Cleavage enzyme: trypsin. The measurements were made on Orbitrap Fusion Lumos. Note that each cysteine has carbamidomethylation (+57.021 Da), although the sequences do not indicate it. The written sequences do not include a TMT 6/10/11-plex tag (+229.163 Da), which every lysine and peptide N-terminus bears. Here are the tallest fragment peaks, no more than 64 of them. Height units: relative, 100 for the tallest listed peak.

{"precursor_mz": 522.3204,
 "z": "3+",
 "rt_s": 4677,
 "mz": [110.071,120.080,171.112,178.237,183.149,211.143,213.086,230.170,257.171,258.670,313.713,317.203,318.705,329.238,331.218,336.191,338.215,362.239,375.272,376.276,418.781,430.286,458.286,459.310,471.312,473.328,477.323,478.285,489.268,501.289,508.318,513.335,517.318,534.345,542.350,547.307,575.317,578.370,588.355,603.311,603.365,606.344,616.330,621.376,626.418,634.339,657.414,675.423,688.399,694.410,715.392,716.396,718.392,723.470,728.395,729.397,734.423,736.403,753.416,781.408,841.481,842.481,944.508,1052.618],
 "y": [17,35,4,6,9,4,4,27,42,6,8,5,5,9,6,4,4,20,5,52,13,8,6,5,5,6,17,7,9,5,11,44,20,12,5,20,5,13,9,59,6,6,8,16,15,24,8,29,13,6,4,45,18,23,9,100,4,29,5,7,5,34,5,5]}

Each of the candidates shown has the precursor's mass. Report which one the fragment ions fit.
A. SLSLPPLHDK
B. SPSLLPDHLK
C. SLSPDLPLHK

Option C: SLSPDLPLHK. Matched b and y ion counts: 4 for A, 5 for B and 14 for C.

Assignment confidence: 99%
Fragment annotation: 376.276 y1 +K | 513.335 y2 +H | 257.171 y2++ | 626.418 y3 +L | 313.713 y3++ | 723.470 y4 +P | 362.239 y4++ | 418.781 y5++ +L | 317.203 b1 +S | 430.286 b2 +L | 517.318 b3 +S | 729.397 b5 +PD | 842.481 b6 +L | 1052.618 b8 +PL | 183.149 int. LP-CO | 211.143 int. LP | 213.086 int. PD | 110.071 imm(H) | 230.170 tag ion